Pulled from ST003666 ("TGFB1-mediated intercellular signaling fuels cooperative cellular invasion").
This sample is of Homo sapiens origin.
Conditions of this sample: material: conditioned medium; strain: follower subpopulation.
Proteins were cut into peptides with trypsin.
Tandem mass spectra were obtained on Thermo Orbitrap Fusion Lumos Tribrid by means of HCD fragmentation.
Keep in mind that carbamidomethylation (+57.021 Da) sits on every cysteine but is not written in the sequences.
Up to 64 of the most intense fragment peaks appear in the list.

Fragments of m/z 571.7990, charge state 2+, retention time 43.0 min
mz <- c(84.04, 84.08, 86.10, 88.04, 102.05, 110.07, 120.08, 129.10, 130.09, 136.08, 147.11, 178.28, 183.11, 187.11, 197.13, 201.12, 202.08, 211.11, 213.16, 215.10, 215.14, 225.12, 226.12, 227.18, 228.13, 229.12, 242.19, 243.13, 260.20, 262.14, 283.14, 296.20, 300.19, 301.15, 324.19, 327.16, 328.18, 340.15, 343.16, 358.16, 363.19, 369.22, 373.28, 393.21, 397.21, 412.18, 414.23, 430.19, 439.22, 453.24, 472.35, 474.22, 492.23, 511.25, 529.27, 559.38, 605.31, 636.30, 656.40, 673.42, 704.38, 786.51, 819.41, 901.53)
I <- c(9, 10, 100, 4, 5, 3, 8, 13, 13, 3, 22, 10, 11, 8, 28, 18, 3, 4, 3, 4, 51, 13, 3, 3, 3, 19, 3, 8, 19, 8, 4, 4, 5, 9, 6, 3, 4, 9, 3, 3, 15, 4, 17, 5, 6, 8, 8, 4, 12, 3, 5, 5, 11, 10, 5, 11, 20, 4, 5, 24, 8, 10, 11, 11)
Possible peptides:
1. [Gln->pyro-Glu]-QVIDVLETDK 99%
Modified residues: cyclisation to pyroglutamate on the N-terminus; Molecular formula: C50H83N11O19; Matched intensity: 43%; Taxon: Homo sapiens
Ions assigned:
a1+	84.04
Imm-K-NH3	84.08
Imm-L/I	86.10
Imm-D	88.04
Imm-E	102.05
y1-H2O+	129.10
y1-NH3+	130.09
y1+	147.11
a2+	183.11
b2+	211.11
y2+	262.14
a3+	296.20
b3+	324.19
int. VID	328.18
y3+	363.19
b4+	439.22
y4-H2O+	474.22
y4+	492.23
y5+	605.31
y6+	704.38
y7+	819.41
Probable co-eluting peptide: ELDLNSVLLK [z=2] - b2+ 243.13, y2+ 260.20, b3+ 358.16, y3+ 373.28, y4+ 472.35, y5+ 559.38, y6+ 673.42, y7+ 786.51, y8+ 901.53